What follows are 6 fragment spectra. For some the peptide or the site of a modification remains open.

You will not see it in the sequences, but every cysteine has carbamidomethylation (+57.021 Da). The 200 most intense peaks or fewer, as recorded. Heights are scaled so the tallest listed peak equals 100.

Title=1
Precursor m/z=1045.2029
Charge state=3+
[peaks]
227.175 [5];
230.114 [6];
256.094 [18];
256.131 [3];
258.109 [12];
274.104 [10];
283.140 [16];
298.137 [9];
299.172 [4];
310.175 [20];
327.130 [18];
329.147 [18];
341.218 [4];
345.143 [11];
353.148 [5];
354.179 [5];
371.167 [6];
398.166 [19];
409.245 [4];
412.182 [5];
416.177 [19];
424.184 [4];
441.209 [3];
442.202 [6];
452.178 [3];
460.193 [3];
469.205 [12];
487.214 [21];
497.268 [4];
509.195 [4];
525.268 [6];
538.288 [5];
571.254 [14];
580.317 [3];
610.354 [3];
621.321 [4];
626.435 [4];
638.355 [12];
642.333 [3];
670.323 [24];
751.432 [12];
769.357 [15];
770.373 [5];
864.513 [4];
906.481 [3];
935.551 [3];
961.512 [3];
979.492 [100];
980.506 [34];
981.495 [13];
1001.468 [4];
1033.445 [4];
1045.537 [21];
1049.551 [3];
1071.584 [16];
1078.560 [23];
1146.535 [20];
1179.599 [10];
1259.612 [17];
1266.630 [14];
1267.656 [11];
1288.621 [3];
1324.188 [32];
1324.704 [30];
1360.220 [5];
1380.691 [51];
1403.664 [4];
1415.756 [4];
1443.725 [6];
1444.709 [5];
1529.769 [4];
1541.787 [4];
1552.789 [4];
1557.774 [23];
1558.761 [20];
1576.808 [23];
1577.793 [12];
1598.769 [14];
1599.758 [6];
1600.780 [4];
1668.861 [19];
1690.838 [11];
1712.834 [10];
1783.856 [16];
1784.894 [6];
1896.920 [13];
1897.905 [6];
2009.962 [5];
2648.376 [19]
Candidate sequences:
- AAADSAPEANLLIIANPVNSTVPICAEVYK with a sodium ion in place of a proton (+21.982 Da) (unlocalised), 90%
Assigned peaks: y2+ = 310.175, y3+ = 409.245, y4+ = 538.288, y6+ = 769.357, y8+ = 979.492, y9+ = 1078.560, y10+ = 1179.599, y11+ = 1266.630, y12+ = 1380.691, y14+ = 1576.808, y15+ = 1690.838, y24++ = 1324.188, b4+ = 329.147, b5+ = 416.177, b6+ = 487.214, b11+ = 1033.445, b12+ = 1146.535, b13+ = 1259.612, b15+ = 1443.725, b16+ = 1557.774, b5-H2O+ = 398.166, b6-H2O+ = 469.205, a15+ = 1415.756, LL internal = 227.175, ADS-H2O internal = 256.094, SAP internal = 256.131, AAD internal = 258.109, ADS internal = 274.104, ANP internal = 283.140, ANL internal = 299.172, NLL internal = 341.218, PICAE internal = 571.254, PICAEV internal = 670.323

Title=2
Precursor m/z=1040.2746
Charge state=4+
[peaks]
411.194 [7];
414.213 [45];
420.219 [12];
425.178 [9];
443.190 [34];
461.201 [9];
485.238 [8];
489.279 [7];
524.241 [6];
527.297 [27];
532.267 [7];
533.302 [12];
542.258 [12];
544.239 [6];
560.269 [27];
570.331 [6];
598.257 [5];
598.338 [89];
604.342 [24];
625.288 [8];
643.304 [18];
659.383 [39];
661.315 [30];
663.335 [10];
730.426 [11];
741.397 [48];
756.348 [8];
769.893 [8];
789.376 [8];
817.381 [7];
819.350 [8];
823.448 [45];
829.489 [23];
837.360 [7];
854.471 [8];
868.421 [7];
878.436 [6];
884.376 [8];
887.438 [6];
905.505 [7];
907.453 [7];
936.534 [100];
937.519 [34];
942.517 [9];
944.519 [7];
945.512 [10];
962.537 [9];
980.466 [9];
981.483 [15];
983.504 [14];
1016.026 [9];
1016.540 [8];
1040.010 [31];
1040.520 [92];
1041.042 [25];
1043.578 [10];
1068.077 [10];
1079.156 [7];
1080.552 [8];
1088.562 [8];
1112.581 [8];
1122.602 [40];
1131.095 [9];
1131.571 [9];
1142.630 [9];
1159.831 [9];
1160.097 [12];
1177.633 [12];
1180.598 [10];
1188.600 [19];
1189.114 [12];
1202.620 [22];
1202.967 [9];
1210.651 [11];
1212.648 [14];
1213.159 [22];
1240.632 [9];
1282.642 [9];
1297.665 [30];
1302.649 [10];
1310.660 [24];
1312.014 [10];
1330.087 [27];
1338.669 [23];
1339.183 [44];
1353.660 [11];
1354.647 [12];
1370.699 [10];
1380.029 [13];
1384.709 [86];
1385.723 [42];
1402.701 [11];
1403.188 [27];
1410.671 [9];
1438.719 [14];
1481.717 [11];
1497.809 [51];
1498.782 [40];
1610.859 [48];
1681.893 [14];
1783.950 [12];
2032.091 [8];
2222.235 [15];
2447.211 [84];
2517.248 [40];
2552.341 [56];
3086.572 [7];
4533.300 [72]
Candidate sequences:
- LHYIAPQIWCAGAGTAADTEFTTAIISSNLELHALSTGR picked at isotope +1, 99%
Share of listed intensity explained: 44%
Residues whose order the peaks leave open: L1-Y3, P6-Q7, T15-A16, N29-L30, S36-R39
Assigned peaks: y4+ = 420.219, y5+ = 533.302, y6+ = 604.342, y7+ = 741.397, y8+ = 854.471, y9+ = 983.504, y11+ = 1210.651, y12+ = 1297.665, y13+ = 1384.709, y14+ = 1497.809, y15+ = 1610.859, y16+ = 1681.893, y18++ = 942.517, y19++ = 1016.026, y20++ = 1080.552, y21++ = 1131.095, y22++ = 1188.600, y23+ = 2447.211, y26++ = 1338.669, y28++ = 1402.701, b3+ = 414.213, b4+ = 527.297, b5+ = 598.338, b7+ = 823.448, b8+ = 936.534, b9+ = 1122.602, b10+ = 1282.642, b11+ = 1353.660, b12+ = 1410.671, b13+ = 1481.717, b14++ = 769.893, PQIWCA internal = 756.348, y13+ 13C = 1385.723

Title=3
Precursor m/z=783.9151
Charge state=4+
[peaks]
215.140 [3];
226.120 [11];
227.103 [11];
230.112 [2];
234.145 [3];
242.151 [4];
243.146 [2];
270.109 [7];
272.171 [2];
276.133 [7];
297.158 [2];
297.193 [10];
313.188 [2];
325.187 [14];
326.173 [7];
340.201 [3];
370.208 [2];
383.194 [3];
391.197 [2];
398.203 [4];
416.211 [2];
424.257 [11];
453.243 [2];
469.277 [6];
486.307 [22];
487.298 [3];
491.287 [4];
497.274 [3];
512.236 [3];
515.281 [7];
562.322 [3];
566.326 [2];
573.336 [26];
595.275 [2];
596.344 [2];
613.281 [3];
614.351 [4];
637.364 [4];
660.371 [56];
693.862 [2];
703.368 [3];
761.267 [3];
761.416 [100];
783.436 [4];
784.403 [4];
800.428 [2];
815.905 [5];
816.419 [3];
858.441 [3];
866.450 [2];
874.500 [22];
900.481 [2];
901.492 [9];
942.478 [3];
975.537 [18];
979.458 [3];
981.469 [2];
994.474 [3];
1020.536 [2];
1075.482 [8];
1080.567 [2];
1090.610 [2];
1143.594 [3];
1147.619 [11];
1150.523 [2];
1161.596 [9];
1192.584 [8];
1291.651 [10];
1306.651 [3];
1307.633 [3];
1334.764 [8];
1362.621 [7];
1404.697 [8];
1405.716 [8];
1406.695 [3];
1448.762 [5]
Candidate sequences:
- AGIPAGVVNVVTSHQNTPEVGETLTSSPTIR picked at isotope +1, 80%
Assigned peaks: y4+ = 486.307, y5+ = 573.336, y6+ = 660.371, y7+ = 761.416, y8+ = 874.500, y9+ = 975.537, y11+ = 1161.596, b3+ = 242.151, b7+ = 566.326, y4-NH3+ = 469.277, y11-H2O+ = 1143.594, TL internal = 215.140, PAG internal = 226.120, PE internal = 227.103, VVN internal = 313.188, PAGV internal = 325.187, PEV internal = 326.173, GVVN internal = 370.208, PEVG internal = 383.194, PAGVV internal = 424.257, PEVGE internal = 512.236, PEVGET internal = 613.281

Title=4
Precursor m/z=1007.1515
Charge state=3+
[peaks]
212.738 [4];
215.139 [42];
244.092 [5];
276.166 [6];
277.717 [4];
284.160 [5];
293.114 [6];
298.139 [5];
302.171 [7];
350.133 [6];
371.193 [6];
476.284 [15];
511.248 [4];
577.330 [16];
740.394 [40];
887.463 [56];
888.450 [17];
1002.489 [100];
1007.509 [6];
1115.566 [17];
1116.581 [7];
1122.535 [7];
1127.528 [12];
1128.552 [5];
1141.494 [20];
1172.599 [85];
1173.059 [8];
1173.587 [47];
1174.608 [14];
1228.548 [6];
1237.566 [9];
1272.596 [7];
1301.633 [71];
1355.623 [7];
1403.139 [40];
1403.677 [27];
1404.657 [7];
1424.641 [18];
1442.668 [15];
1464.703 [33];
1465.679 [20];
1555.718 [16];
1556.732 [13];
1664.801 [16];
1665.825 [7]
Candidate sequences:
- TLSSSAQTSIEIDSLYEGIDFYTSITR, carrying a sodium ion in place of a proton (+21.982 Da) at an undetermined site, 90%
Assigned peaks: y2+ = 276.166, y4+ = 476.284, y5+ = 577.330, y6+ = 740.394, y7+ = 887.463, y8+ = 1002.489, y9+ = 1115.566, y10+ = 1172.599, y11+ = 1301.633, y12+ = 1464.703, y14+ = 1664.801, y19++ = 1122.535, y20++ = 1173.059, y22++ = 1272.596, y25++ = 1403.139, b2+ = 215.139, b3+ = 302.171, b11+ = 1127.528, b13+ = 1355.623, b14+ = 1442.668, b15+ = 1555.718, b3-H2O+ = 284.160, b4-H2O+ = 371.193, b14-H2O+ = 1424.641, YE internal = 293.114, YEG internal = 350.133, b15+ 13C = 1556.732

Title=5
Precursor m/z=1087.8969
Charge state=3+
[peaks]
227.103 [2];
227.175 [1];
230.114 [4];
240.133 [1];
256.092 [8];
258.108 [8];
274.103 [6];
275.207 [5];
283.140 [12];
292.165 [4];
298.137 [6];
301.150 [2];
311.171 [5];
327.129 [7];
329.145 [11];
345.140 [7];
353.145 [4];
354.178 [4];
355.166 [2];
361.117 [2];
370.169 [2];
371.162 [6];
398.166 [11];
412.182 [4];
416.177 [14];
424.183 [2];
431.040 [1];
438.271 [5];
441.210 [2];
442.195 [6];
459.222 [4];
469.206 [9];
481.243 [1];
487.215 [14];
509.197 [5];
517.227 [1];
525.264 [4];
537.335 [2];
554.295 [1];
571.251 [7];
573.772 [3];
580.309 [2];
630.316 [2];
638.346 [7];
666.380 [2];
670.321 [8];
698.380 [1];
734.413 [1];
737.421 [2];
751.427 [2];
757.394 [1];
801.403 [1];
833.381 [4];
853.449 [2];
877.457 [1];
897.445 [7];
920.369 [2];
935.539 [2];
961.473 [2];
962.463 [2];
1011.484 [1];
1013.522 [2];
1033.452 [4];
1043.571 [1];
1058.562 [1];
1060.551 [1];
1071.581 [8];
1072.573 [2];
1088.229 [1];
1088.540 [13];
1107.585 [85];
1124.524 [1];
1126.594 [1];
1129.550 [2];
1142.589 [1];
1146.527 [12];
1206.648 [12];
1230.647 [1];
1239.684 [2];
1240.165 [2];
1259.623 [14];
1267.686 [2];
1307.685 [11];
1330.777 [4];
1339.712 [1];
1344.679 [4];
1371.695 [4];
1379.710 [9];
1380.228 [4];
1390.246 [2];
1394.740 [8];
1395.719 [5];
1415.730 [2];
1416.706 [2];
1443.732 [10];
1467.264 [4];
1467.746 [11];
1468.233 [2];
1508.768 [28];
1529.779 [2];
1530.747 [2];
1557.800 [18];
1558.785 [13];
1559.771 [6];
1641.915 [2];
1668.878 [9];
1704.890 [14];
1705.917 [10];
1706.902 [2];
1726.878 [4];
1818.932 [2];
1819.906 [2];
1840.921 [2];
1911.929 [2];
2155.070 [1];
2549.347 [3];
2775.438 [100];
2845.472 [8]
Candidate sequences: no peptide assigned

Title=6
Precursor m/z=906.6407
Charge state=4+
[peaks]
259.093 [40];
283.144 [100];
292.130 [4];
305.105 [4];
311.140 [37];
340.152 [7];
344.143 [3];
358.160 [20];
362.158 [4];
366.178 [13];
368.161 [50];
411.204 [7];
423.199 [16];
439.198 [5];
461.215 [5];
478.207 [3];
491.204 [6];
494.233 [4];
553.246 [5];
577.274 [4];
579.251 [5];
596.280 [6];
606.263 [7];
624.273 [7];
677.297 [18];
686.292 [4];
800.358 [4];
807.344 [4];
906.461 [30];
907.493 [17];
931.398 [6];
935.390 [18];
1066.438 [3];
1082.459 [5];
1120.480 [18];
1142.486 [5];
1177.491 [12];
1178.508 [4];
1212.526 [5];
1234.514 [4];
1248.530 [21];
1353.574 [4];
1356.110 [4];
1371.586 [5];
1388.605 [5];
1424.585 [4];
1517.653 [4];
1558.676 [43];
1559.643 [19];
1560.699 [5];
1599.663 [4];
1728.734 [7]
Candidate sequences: no peptide assigned

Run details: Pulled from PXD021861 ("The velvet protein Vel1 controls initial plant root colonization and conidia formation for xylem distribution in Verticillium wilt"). Taxon: Verticillium dahliae JR2. The proteins were cleaved with trypsin. Mass spectrometer used: Q Exactive HF. Charge deconvolution was applied to those fragments whose charge was readable.